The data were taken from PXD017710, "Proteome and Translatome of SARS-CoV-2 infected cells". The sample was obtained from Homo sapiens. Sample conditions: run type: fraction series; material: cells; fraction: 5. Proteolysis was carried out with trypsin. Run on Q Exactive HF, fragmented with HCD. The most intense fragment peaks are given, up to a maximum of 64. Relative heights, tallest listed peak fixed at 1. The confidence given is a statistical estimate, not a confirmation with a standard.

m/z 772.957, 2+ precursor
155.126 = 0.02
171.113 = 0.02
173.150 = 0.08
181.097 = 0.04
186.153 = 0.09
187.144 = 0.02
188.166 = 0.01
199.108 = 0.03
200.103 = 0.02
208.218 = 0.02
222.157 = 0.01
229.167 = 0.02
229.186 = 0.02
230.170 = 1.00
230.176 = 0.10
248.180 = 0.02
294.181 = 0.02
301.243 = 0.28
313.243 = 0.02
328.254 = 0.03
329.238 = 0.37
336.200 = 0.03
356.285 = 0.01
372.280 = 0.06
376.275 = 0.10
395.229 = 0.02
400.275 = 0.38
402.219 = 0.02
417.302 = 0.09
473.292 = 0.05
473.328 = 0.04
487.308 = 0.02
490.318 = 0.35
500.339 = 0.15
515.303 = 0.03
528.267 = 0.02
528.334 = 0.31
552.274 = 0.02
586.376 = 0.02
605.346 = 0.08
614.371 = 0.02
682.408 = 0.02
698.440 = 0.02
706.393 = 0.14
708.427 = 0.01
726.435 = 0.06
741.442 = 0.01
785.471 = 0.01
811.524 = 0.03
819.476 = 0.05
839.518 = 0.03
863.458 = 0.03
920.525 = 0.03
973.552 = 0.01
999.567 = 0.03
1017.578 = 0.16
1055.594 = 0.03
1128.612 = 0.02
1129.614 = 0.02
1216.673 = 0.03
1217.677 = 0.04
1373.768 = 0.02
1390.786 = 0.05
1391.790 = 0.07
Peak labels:
376.275 y(1)
490.318 y(2)
605.346 y(3)
706.393 y(4)
819.476 y(5)
920.525 y(6)
1017.578 y(7)
1216.673 y(9)
329.238 b(1)
400.275 b(2)
528.334 b(3)
726.435 b(5)
839.518 b(6)
1055.594 b(8)
473.292 y(2)-NH3
999.567 y(7)-H2O
1128.612 y(8)-NH3
708.427 b(5)-H2O
301.243 a(1)
372.280 a(2)
500.339 a(3)
698.440 a(5)
811.524 a(6)
171.113 internal PT-CO
181.097 internal PT-H2O
199.108 internal PT
200.103 internal AQ
528.267 internal PTITD
230.170 tag ion
1129.614 y(8)-NH3 13C
1217.677 y(9) 13C
Match: [TMT6plex]-VAQPTITDNK[TMT6plex]
Confidence: very high
Competing matches: none found
PTMs: a TMT 6/10/11-plex tag on the N-terminus and a TMT 6/10/11-plex tag on K10
Formula: C62[13C]8H119N15[15N]2O21
Share of listed intensity explained: 79%
Bond coverage: 9 of 9
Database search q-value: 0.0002